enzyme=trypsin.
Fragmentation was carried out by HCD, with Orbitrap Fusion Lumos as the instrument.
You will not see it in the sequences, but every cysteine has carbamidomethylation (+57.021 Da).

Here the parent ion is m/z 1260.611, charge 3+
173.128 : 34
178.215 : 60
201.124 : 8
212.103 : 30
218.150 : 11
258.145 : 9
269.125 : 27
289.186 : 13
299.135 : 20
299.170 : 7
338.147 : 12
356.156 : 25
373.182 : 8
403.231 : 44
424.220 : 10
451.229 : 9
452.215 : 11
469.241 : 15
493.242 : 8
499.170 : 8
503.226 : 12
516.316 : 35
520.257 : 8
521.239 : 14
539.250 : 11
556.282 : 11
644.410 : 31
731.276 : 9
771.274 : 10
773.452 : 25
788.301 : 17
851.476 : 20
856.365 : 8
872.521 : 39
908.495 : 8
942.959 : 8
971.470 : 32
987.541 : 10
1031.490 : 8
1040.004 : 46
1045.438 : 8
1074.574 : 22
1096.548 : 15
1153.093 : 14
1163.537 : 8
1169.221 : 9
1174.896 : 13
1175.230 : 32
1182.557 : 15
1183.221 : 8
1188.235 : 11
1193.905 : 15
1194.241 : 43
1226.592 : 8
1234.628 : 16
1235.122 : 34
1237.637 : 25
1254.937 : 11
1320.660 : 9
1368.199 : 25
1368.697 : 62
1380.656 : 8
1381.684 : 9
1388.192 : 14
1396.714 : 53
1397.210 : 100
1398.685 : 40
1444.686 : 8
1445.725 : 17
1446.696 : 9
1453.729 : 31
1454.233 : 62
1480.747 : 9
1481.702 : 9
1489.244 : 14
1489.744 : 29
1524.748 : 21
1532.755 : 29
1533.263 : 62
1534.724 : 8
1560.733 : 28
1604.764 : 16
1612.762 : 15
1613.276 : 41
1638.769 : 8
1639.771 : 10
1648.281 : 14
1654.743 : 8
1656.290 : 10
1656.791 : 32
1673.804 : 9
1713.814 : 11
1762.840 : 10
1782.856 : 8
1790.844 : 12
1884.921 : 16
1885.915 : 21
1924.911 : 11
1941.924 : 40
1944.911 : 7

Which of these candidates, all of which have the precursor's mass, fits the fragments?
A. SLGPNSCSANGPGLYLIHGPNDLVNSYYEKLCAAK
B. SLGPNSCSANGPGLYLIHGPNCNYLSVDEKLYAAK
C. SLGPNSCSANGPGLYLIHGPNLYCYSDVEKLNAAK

The peptide is SLGPNSCSANGPGLYLIHGPNLYCYSDVEKLNAAK (C). For the b and y ions, the match counts are 24 for A, 23 for B and 32 for C.

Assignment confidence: 0.99
Marked peaks:
173.128  a2+
201.124  b2+
212.103  internal PN
218.150  y2+
258.145  b3+
269.125  internal GPN
289.186  y3+
299.135  internal PNS
299.170  internal LNA
356.156  internal GPNS
403.231  y4+
451.229  b5-H2O+
452.215  b5-NH3+
469.241  b5+
516.316  y5+
539.250  b6-NH3+
556.282  b6+
644.410  y6+
773.452  y7+
856.365  b9-H2O+
872.521  y8+
942.959  y16++
971.470  y17++
987.541  y9+
1031.490  y18-NH3++
1040.004  y18++
1045.438  b11+
1074.574  y10+
1096.548  y19++
1153.093  y20++
1174.896  y32+++
1175.230  y32+++ iso1
1193.905  y33+++
1194.241  y33+++ iso1
1234.628  y21++
1235.122  y21++ iso1
1237.637  y11+
1254.937  parent-NH3+++
1368.199  y24++
1368.697  y24++ iso1
1380.656  y12-NH3+
1388.192  y25-NH3++
1396.714  y25++
1397.210  y25++ iso1
1453.729  y26++
1454.233  y26++ iso1
1480.747  y27-NH3++
1489.244  y27++
1489.744  y27++ iso1
1532.755  y28++
1533.263  y28++ iso1
1560.733  y13+
1612.762  y29++
1613.276  y29++ iso1
1656.290  y30++
1656.791  y14-NH3+
1673.804  y14+
1884.921  y16+
1885.915  y16+ iso1
1924.911  y17-NH3+
1941.924  y17+